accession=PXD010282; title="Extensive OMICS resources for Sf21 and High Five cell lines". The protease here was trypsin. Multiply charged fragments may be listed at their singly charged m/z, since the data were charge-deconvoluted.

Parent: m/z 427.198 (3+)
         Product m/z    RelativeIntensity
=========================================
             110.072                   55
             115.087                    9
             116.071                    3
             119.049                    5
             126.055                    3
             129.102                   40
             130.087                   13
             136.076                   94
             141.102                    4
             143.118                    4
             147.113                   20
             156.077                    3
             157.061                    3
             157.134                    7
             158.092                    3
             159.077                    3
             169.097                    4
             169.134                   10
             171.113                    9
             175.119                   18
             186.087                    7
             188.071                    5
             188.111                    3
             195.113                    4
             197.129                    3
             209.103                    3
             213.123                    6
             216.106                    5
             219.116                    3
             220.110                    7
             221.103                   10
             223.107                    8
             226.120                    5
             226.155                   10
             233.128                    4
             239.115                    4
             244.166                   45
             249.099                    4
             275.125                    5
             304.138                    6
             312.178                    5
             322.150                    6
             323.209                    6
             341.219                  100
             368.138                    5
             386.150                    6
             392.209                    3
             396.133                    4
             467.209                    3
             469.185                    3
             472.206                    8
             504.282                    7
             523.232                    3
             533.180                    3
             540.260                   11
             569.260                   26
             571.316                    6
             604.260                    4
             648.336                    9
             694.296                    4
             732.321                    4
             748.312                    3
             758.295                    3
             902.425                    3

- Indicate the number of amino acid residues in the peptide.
  Residue count: 11.

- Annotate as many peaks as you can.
    147.113 y1
  244.166 y2
  341.219 y3
  171.113 y3++
  504.282 y4
  648.336 y6
  386.150 b3
  533.180 b4
  129.102 y1-H2O
  130.087 y1-NH3
  226.155 y2-H2O
  323.209 y3-H2O
  322.150 b3-CH4SO
  368.138 b3-H2O
  469.185 b4-CH4SO
  758.295 b7-H2O
  195.113 internal PP
  221.103 internal TH-H2O
  239.115 internal TH
  110.072 imm H
  136.076 imm Y

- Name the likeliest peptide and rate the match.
  M[+15.9949]THM[+15.9949]VGSYPPK
Reliability: 99%

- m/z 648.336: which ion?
  The peak at m/z 648.336 is assigned to y6, which represents the last 6 residues (GSYPPK), charge 1+.